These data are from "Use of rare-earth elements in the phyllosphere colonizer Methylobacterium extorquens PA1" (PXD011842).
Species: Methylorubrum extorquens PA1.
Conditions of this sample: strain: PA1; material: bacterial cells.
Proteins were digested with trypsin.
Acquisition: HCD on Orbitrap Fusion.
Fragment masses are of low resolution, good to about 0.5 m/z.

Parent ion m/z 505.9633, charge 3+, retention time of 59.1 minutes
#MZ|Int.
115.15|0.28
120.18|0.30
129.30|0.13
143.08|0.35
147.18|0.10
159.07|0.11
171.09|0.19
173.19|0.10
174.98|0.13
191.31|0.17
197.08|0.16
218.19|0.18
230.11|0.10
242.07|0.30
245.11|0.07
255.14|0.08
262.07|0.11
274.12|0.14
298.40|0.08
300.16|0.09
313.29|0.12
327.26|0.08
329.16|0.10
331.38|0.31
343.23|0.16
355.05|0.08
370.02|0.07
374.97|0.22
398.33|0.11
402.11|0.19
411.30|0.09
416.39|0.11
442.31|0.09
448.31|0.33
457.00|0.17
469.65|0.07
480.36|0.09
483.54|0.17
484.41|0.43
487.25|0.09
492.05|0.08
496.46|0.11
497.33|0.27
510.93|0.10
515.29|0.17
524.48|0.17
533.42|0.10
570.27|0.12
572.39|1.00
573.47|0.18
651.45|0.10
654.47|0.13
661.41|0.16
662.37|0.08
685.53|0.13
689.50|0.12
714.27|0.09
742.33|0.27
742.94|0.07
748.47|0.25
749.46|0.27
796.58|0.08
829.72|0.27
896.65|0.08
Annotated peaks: y1 +K at 147.18, y2 +A at 218.19, y3 +I at 331.38, y4 +A at 402.11, y5 +L at 515.29, y6 +G at 572.39, y8 +GI at 742.33, b2 +AA at 143.08, b3 +V at 242.07, b5 +VT at 442.31, b10++ at 416.39, y5-H2O at 497.33, a2 at 115.15, y3-H2O or a4 at 313.29, y7 or b16++ at 685.53, y6 M+1 at 573.47
Possible identities:
1. AAVVTGSTSGIGLAIAK (0.99)
Modifications: none | Calculated mass: 1514.8668 Da | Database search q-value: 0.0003 | Protein match: 3-hydroxybutyrate dehydrogenase (BK022_13115, A0A1S1P4Y2) | Species: Methylorubrum extorquens